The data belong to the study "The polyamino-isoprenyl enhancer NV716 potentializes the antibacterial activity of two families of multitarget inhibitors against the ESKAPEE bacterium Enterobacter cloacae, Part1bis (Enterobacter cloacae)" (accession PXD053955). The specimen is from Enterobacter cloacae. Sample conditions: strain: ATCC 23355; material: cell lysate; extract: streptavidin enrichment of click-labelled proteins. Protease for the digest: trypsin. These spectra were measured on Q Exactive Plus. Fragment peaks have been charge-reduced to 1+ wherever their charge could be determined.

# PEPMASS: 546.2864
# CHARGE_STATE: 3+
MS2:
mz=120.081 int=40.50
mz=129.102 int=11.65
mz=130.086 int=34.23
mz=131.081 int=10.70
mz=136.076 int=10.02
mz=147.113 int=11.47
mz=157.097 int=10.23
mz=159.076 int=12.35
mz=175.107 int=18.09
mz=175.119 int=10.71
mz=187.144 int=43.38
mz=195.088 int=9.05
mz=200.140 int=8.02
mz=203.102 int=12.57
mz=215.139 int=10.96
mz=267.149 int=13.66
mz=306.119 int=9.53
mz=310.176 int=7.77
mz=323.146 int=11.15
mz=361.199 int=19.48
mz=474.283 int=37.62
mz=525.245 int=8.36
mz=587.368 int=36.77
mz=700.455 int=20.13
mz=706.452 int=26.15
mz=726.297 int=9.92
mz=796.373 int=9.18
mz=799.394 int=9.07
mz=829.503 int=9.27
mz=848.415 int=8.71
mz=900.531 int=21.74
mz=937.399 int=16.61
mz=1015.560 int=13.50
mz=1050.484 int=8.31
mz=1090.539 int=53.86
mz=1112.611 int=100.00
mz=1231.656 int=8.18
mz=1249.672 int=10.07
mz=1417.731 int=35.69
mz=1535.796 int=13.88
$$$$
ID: TTQGHPDAELLLWR (firm)
Modified residues: none; Precursor mass error: +0.3 ppm; Bonds covered: 12 of 13; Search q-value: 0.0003; Observed mass: 1635.837 Da; Residues whose order the peaks leave open: Q3-G4
Fragment matches: a_2 (175.107) | y_1 (175.119) | internal GH (195.088) | b_2 (203.102) | internal QGH (323.146) | y_2 (361.199) | y_3 (474.283) | b_5 (525.245) | y_4 (587.368) | y_5 (700.455) | y_6 (829.503) | y_7 (900.531) | b_9 (937.399) | y_8 (1015.560) | b_10 (1050.484) | y_9 (1112.611) | y_10-H2O (1231.656) | y_10 (1249.672) | y_12-NH3 (1417.731) | y_13 (1535.796)